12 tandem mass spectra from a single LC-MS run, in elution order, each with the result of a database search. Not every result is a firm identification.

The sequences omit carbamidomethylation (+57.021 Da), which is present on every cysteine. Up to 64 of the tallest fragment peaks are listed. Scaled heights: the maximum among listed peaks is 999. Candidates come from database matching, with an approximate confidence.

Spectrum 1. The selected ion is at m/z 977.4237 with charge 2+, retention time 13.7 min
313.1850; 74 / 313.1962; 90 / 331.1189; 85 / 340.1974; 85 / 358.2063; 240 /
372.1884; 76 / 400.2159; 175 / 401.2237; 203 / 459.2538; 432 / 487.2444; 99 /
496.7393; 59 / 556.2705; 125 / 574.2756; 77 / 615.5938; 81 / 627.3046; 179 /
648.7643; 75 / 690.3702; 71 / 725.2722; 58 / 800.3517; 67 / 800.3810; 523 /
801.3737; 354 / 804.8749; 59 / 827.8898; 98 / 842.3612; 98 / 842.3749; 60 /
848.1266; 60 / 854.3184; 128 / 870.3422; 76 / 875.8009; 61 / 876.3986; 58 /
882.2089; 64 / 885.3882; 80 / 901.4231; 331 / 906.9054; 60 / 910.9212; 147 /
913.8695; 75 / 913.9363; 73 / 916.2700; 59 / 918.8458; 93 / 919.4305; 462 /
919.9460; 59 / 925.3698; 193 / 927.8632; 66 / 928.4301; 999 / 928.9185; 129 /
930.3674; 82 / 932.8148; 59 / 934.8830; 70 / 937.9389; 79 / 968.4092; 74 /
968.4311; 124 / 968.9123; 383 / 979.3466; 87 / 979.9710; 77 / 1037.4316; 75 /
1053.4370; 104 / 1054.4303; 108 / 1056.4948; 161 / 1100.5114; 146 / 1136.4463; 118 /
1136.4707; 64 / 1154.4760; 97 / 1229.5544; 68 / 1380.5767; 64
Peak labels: no assignments
Likeliest peptide: no peptide assigned
Neutral mass: 1952.833 Da

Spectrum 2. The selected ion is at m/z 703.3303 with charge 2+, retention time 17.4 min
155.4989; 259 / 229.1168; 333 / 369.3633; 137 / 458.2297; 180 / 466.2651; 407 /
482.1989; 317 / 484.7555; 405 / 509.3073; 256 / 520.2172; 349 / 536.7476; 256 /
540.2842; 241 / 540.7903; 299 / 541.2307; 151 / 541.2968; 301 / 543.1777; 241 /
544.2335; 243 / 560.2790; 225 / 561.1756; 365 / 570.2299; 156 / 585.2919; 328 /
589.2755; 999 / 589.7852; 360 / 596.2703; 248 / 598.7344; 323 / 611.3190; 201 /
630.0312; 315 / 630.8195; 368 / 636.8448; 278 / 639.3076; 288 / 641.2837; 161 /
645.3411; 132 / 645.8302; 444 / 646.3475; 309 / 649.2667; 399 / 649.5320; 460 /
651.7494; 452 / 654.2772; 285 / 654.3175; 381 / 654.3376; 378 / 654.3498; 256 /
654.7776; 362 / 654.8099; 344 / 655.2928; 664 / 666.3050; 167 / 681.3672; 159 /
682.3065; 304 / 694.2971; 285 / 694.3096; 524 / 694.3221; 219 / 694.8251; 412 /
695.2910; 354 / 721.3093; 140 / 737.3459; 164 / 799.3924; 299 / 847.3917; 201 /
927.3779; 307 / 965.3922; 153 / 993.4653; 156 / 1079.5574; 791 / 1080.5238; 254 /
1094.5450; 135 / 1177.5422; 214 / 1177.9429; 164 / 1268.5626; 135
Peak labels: no assignments
Likeliest peptide: no confident match
Neutral mass: 1404.646 Da

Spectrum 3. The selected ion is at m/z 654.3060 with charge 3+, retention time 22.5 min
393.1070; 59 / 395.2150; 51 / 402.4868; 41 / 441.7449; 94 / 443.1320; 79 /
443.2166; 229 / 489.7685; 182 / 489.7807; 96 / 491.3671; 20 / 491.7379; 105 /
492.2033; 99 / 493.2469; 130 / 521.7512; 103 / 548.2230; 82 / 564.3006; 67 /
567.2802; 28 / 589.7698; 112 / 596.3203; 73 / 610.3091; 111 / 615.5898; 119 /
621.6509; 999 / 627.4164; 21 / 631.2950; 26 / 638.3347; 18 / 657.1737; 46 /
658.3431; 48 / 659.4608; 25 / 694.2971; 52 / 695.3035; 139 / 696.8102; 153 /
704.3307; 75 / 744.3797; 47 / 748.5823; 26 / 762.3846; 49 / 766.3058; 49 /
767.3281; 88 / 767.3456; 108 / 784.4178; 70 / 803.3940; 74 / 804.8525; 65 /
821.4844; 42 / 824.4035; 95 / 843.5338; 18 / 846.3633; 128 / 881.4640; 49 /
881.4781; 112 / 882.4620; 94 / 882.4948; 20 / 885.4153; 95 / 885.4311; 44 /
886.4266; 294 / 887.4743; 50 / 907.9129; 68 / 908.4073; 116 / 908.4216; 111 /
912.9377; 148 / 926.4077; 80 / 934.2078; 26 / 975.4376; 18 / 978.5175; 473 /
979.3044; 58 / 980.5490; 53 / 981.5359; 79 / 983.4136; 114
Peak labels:
- p-98(3+), 621.6509
- y10, 978.5175
- b9-98(2+), 443.2166
- y10(2+), 489.7685
- b13(2+), 695.3035
- b18(2+) isotope, 908.4073
- b9, 983.4136
- y9, 881.4781
- b18(2+) isotope, 908.4216
- b10-98(2+), 491.7379
- b9(2+), 492.2033
- b15(2+), 767.3281
- y8, 784.4178
- b18(2+), 907.9129
- a3, 395.2150
- b9-98, 885.4311
- PDSGPL internal, 567.2802
- b6-17, 631.2950
Likeliest peptide: HERPAGPGT(+79.97)PPPDSGPLAK
Probability: 0.90
Modifications: phosphorylation on T9
Calculated monoisotopic mass: 1959.9204 Da
Neutral mass: 1959.896 Da
Stretches of unproven order: H1-T9, P12-D13, S14-G15, P16-A18

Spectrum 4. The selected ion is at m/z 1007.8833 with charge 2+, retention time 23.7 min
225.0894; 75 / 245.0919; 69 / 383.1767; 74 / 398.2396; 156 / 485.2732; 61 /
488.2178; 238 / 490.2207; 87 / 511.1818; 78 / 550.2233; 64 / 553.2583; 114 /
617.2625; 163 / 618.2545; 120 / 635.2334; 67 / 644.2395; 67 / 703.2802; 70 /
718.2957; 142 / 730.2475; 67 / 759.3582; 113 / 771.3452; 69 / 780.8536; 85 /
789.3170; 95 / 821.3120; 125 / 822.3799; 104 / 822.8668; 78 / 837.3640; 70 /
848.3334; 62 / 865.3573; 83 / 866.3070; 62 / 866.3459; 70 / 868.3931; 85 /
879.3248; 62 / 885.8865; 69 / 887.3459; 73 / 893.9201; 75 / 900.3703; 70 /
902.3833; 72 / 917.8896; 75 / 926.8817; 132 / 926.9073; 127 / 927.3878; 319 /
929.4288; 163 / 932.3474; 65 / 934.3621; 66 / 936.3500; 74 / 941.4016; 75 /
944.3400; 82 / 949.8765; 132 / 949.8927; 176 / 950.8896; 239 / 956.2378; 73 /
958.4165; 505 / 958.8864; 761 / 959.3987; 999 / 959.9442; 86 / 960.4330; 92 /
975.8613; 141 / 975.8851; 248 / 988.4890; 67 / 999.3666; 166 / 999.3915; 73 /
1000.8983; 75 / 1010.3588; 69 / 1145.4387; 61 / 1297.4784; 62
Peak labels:
- p-98(2+), 958.8864
- y10, 958.4165
- b4, 488.2178
- p-17(2+), 999.3666
- b5, 617.2625
- y10-17, 941.4016
Likeliest peptide: RESDESGES(+79.97)APDEGGEGAR
Probability: 0.50
Alternative assignments: RESDES(+79.97)GESAPDEGGEGAR (confidence 0.10)
The fragments leave the site open.
Neutral mass: 2013.752 Da

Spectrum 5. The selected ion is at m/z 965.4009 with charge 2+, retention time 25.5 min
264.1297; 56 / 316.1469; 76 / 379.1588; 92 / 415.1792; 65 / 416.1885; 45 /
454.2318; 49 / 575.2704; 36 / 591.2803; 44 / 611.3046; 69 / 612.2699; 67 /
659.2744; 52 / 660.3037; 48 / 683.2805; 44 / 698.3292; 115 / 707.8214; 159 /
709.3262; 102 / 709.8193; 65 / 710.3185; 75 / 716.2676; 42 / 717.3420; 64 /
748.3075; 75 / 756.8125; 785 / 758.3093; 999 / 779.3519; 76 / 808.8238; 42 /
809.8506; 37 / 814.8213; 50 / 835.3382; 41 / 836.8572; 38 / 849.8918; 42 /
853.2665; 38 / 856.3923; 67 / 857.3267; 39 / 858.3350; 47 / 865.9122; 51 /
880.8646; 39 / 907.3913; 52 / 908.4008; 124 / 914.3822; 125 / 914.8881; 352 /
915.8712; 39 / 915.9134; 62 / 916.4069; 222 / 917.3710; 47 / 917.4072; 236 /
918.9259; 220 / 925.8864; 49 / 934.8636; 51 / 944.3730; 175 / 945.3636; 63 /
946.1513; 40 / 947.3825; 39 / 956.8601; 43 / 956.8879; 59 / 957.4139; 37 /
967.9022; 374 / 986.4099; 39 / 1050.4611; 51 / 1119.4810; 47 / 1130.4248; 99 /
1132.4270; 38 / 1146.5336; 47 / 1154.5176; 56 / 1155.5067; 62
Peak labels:
- y14(2+), 758.3093
- p-98(2+), 916.4069
- y9, 944.3730
- y14-98(2+), 709.3262
- y12-98(2+), 612.2699
- b4, 415.1792
- p-17(2+), 956.8879
- y11, 1154.5176
- PPS(+79.97)PIS internal, 659.2744
- b6-18, 591.2803
- y6, 683.2805
- y15(2+), 808.8238
- b9, 986.4099
- y8, 857.3267
Likeliest peptide: EPSTPPS(+79.97)PISSSSSSCSR
Probability: 0.90
Modifications: phosphorylation on S7
Calculated monoisotopic mass: 1928.7823 Da
Neutral mass: 1928.787 Da
Stretches of unproven order: E1-S3, P5-S7, P8-I9, S13-R18

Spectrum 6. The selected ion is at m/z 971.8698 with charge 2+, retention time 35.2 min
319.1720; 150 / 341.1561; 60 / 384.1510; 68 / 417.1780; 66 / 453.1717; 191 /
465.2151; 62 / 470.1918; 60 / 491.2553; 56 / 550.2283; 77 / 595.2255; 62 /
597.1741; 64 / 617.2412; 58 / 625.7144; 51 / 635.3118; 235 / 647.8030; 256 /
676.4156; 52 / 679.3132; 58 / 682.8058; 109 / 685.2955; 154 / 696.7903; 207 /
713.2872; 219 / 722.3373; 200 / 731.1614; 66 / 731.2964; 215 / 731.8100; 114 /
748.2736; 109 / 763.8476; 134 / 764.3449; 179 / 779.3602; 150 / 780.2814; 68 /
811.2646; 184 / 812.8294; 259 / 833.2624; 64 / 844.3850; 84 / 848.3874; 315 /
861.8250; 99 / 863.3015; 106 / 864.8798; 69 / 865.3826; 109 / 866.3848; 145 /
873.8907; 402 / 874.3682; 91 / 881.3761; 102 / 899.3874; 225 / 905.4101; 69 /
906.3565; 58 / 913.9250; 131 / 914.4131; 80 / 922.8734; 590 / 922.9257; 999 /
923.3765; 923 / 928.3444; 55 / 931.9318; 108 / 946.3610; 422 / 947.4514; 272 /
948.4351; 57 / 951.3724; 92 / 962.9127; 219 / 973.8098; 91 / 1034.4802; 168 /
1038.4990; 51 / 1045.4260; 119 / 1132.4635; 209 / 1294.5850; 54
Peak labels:
- p-98(2+) isotope, 923.3765
- p-98(2+), 922.8734
- y10, 946.3610
- y10-98, 848.3874
- y11-98, 947.4514
- y16-98(2+), 812.8294
- y14-98(2+), 647.8030
- y7, 635.3118
- b8-98, 899.3874
- b6-98, 713.2872
- y15-98(2+), 731.2964
- y12, 1132.4635
- y14(2+), 696.7903
- y8, 722.3373
- b4-98, 453.1717
- b6, 811.2646
- y12-98, 1034.4802
- y3, 319.1720
- y9, 779.3602
- y11, 1045.4260
- y16(2+), 861.8250
- b5-98, 550.2283
- y15(2+), 780.2814
- b3, 384.1510
- y5, 491.2553
- y10-18, 928.3444
- y14-98, 1294.5850
Likeliest peptide: GYYS(+79.97)PYSVS(+79.97)GSGSTAGSR
Probability: 0.99
Modifications: phosphorylation on S4 and phosphorylation on S9
Calculated monoisotopic mass: 1941.7183 Da
Neutral mass: 1941.725 Da
Stretches of unproven order: G1-Y2, P5-Y6, G12-S13, T14-A15, G16-R18

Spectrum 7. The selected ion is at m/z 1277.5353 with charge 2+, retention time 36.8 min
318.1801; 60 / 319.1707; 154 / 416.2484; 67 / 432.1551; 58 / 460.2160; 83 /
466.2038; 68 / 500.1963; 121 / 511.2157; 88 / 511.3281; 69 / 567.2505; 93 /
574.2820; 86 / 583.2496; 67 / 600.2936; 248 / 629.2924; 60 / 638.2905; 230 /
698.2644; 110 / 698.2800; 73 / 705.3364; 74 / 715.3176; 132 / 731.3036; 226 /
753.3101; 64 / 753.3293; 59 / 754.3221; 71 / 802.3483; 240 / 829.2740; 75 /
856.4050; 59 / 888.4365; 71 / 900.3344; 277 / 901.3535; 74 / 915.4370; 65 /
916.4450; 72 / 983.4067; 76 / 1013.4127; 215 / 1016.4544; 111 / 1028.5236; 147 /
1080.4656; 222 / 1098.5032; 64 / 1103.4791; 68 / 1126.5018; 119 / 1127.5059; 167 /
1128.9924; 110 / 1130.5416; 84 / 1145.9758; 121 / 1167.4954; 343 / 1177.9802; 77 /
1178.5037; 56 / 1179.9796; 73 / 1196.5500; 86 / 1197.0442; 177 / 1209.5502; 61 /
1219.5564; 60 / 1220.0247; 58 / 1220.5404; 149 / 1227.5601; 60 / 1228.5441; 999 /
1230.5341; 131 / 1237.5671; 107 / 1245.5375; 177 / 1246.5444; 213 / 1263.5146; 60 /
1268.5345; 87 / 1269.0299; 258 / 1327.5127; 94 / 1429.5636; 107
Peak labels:
- p-98(2+), 1228.5441
- y11, 1167.4954
- b8, 900.3344
- p-17(2+), 1269.0299
- b6-98, 600.2936
- b8-98, 802.3483
- y6, 638.2905
- y10, 1080.4656
- b9, 1013.4127
- p-64(2+), 1245.5375
- y3, 319.1707
- b10-98, 1028.5236
- b10, 1126.5018
- y10-64, 1016.4544
- y12, 1327.5127
- y5, 567.2505
- p-18(2+), 1268.5345
- y9, 983.4067
- b6, 698.2800
- b9-98 isotope, 916.4450
- y4, 466.2038
- b4, 416.2484
- b5, 583.2496
- b9-98, 915.4370
- y7, 753.3101
- a10, 1098.5032
- b11-18, 1209.5502
- b11, 1227.5601
- y12-64, 1263.5146
Likeliest peptide: SLSKS(+79.97)DSDLLTCSPTEDATM(+15.99)GSR
Probability: 0.75
Alternative assignments: SLS(+79.97)KSDSDLLTCSPTEDATM(+15.99)GSR (confidence 0.15)
The fragments leave the site open.
Neutral mass: 2553.056 Da

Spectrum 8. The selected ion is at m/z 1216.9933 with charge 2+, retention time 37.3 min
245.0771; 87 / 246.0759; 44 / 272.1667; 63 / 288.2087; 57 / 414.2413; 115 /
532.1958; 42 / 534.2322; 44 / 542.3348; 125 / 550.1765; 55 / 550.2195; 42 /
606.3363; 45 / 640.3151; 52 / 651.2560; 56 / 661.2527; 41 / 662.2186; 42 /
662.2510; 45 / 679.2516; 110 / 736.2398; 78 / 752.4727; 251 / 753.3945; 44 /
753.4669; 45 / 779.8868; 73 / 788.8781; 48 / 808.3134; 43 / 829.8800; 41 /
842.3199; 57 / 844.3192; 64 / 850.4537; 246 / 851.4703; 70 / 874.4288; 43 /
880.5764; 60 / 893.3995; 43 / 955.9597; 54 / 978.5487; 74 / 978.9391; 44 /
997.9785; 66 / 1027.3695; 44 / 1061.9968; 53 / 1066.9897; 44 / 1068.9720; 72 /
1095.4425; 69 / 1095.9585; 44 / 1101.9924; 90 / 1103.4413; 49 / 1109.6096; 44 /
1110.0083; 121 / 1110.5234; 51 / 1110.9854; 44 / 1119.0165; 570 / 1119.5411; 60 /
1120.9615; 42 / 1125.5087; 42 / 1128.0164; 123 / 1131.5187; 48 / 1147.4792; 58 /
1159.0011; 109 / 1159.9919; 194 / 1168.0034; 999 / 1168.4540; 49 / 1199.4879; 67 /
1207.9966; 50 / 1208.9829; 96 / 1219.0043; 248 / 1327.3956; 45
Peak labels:
- p-98(2+), 1168.0034
- y7-98, 752.4727
- y7, 850.4537
- y5-98, 542.3348
- y4-98, 414.2413
- b6, 679.2516
- b2, 245.0771
- y8, 978.5487
- y8-98, 880.5764
- y2, 288.2087
- b7, 842.3199
- y5, 640.3151
- p-18(2+), 1207.9966
- y11-98(2+), 606.3363
- y6, 753.3945
- y15-98(2+), 893.3995
- b5, 550.2195
- b5-18, 532.1958
- b6-18, 661.2527
Likeliest peptide: DETFGEYS(+79.97)DSDEKPLKGS(+79.97)LR
Probability: 0.60
Alternative assignments: DETFGEYSDS(+79.97)DEKPLKGS(+79.97)LR (confidence 0.30); DETFGEY(+79.97)SDSDEKPLKGS(+79.97)LR (confidence 0.05)
The fragments leave the site open.
Neutral mass: 2431.972 Da

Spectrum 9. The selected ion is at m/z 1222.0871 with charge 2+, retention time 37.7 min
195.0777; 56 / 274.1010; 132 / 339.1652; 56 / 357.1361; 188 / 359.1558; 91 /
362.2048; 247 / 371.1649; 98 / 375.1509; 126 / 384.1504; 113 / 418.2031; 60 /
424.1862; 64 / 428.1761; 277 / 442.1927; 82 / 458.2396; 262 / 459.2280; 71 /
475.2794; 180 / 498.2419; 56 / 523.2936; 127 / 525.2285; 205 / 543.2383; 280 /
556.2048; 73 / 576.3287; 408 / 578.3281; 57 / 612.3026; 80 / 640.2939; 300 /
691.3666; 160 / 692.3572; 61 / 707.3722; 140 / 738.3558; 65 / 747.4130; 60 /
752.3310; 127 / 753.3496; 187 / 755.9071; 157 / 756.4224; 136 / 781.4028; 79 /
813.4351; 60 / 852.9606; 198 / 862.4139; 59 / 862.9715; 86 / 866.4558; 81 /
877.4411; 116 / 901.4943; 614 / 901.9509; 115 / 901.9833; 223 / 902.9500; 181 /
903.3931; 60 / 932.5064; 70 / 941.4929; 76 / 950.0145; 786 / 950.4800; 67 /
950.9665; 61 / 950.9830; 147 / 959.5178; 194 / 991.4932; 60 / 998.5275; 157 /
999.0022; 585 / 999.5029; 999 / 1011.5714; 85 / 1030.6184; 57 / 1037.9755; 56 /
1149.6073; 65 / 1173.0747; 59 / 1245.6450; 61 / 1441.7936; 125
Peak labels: no assignments
Likeliest peptide: no reliable match
Neutral mass: 2442.160 Da

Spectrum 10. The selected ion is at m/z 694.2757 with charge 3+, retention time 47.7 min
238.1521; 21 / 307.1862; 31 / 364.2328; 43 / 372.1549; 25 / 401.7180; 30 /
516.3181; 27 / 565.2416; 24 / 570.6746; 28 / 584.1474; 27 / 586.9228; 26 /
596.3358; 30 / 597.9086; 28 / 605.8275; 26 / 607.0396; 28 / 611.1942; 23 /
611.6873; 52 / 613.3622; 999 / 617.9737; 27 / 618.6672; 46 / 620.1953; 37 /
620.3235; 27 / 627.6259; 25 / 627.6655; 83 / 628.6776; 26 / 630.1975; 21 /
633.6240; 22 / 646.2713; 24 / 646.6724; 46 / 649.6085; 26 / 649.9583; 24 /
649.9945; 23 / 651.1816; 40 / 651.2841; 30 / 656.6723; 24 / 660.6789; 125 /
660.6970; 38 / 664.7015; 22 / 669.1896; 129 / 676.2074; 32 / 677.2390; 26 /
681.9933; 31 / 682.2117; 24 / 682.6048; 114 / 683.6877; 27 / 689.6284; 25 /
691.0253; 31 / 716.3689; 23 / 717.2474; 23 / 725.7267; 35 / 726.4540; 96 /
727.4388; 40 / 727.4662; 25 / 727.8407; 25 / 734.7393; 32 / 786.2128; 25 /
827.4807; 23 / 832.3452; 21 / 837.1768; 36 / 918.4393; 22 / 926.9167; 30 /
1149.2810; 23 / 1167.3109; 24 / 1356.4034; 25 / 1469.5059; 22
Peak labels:
- y5, 613.3622
- b11-18(2+), 669.1896
- y6, 726.4540
- b10(2+), 627.6655
- b10-18(2+), 618.6672
- b12-18(2+), 725.7267
- b6-98, 676.2074
- b12(2+), 734.7393
- y5(2+), 307.1862
- y5-17, 596.3358
- y4, 516.3181
- b9(2+), 584.1474
- b4-98, 372.1549
- b9, 1167.3109
- b9-18, 1149.2810
Likeliest peptide: S(+79.97)QSSHS(+79.97)YDDSTLPLIDR
Probability: 0.20
Alternative assignments: SQS(+79.97)SHS(+79.97)YDDSTLPLIDR (confidence 0.15); SQSS(+79.97)HS(+79.97)YDDSTLPLIDR (confidence 0.10); S(+79.97)QSS(+79.97)HSYDDSTLPLIDR (confidence 0.05)
The fragments leave the site open.
Neutral mass: 2079.805 Da

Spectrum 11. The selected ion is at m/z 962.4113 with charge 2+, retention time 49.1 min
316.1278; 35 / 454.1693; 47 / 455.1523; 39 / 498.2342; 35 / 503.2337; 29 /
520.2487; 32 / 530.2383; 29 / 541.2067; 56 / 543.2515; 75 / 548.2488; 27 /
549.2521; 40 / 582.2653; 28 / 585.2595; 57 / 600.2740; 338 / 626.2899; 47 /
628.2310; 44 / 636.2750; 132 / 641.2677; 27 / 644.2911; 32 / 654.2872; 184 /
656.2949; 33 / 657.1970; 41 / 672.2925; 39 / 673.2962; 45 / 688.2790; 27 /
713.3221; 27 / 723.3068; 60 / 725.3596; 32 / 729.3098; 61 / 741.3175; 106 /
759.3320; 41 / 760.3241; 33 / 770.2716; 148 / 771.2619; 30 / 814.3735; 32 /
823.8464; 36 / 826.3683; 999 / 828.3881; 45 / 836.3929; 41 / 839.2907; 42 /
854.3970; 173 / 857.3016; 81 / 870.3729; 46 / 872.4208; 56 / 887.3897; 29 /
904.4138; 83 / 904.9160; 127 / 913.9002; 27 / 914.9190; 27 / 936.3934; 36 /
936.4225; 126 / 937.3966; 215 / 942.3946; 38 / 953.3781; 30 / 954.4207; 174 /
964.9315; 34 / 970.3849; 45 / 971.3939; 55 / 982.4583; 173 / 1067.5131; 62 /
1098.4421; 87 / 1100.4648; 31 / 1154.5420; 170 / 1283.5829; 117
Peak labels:
- y7, 826.3683
- y5, 600.2740
- y8-17, 937.3966
- y8, 954.4207
- y10, 1154.5420
- b6, 770.2716
- y8-18, 936.4225
- y11, 1283.5829
- b9, 1098.4421
- b7, 857.3016
- b5-98, 543.2515
- y9, 1067.5131
- y6, 729.3098
- b8, 970.3849
- b7-18, 839.2907
- b7-98, 759.3320
- b6-98, 672.2925
- b4, 455.1523
- a8, 942.3946
- WE internal, 316.1278
- y5-18, 582.2653
Likeliest peptide: LS(+79.97)SSWESLQPEPSHPY
Probability: 0.40
Alternative assignments: LSSS(+79.97)WESLQPEPSHPY (confidence 0.35); LSS(+79.97)SWESLQPEPSHPY (confidence 0.25)
The fragments leave the site open.
Neutral mass: 1922.808 Da

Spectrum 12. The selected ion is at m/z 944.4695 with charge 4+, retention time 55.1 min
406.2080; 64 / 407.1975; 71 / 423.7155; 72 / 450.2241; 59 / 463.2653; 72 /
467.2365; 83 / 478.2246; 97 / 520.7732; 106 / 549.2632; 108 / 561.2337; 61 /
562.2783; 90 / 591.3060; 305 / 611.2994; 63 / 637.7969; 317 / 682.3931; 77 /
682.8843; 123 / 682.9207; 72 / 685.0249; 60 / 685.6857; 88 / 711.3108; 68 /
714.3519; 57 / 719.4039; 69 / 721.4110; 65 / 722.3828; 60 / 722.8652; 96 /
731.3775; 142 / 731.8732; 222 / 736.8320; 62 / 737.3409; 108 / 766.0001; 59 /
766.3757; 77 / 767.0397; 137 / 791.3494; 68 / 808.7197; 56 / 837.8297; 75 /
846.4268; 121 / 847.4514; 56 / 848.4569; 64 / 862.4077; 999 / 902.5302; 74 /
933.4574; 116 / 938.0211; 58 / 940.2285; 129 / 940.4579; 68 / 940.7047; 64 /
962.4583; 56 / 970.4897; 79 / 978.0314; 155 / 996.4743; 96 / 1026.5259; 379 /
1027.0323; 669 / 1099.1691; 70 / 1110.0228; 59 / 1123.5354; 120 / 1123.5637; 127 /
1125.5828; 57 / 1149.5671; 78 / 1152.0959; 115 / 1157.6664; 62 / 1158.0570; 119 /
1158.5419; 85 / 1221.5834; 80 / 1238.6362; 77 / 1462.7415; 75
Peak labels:
- y17(2+), 862.4077
- b21(2+) isotope, 1027.0323
- b21(2+), 1026.5259
- y12(2+), 637.7969
- b15(2+) isotope, 731.8732
- b15(2+), 731.3775
- p-17(4+), 940.2285
- b11, 1123.5637
- y8, 846.4268
- y9, 933.4574
- b24(2+), 1152.0959
- y5, 549.2632
- b7-18, 737.3409
- PPPDA internal, 478.2246
- b15-17(2+), 722.8652
- b11(2+), 562.2783
- y9(2+), 467.2365
- y25(2+), 1221.5834
- b15-98(2+), 682.3931
- y8(2+), 423.7155
- b5-98, 463.2653
- b5, 561.2337
- b15-18(2+), 722.3828
Likeliest peptide: KPPGT(+79.97)PPPSALPLGAPPPDALPPGPTPEDSPSLETGSR
Probability: 0.80
Alternative assignments: KPPGTPPPS(+79.97)ALPLGAPPPDALPPGPTPEDSPSLETGSR (confidence 0.10)
The fragments leave the site open.
Neutral mass: 3773.849 Da

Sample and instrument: Sample origin: Homo sapiens. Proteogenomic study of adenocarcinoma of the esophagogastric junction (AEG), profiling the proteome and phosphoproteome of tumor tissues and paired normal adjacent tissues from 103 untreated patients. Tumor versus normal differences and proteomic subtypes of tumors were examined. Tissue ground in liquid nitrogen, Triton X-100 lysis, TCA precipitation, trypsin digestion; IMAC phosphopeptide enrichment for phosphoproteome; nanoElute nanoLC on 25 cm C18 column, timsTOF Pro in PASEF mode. Cleavage enzyme: trypsin.